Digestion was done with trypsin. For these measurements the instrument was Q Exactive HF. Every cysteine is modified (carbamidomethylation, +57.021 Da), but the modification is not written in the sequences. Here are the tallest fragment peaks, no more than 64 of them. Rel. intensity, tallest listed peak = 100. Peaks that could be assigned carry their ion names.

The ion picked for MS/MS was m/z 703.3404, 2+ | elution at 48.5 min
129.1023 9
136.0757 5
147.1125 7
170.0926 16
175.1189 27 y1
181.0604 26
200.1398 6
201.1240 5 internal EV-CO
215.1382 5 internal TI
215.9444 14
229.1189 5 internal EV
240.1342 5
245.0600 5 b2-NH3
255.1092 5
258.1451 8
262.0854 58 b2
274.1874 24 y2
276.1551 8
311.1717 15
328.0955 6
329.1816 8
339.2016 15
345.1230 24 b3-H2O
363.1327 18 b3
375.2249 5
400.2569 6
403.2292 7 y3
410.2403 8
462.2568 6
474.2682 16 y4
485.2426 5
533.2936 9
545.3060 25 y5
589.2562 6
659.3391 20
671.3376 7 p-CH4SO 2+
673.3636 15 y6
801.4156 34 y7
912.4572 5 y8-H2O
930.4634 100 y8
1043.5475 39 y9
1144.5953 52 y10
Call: NM[Oxidation]TIEQQAAEVR [very high, 99%]
Mods: oxidation on M2
Molecular formula: C56H96N18O22S
Theoretical neutral mass: 1404.6667 Da
Measured neutral mass: 1404.666 Da
Residues the ladder does not order: N1-M2